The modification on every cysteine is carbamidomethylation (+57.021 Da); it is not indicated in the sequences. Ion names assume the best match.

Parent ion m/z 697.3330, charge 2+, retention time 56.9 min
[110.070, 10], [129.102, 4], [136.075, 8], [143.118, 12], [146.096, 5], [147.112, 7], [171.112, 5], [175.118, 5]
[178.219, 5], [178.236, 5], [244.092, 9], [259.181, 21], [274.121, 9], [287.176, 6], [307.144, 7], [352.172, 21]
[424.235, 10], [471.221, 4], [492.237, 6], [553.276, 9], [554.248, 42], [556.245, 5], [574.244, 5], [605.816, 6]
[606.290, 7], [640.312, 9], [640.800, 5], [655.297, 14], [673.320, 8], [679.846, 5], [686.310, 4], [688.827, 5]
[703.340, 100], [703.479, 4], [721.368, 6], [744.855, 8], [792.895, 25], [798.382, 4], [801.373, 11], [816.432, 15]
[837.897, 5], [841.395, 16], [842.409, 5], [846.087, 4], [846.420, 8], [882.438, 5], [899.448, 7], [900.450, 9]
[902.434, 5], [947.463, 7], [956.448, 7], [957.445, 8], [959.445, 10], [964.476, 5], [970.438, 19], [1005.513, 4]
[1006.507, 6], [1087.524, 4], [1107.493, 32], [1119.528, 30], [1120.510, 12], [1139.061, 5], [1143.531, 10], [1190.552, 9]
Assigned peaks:
- 110.07: H immonium
- 129.10: y1-H2O
- 136.08: Y immonium
- 147.11: y1
- 259.18: a2
- 287.18: b2
- 307.14: y2
- 424.24: b3
- 471.22: b8-H2O++
- 553.28: b4
- 554.25: y9++
- 640.31: b5
- 655.30: y5
- 688.83: precursor-NH3++
- 721.37: b6-H2O
- 841.40: y7
- 902.43: b7
- 959.45: b8
- 970.44: y8
- 1087.52: b9
- 1107.49: y9
Peptide candidates: {"(+26)-IFHESVYGQCK": 0.65}

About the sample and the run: Digestion: trypsin. Acquired on Orbitrap Fusion Lumos with HCD.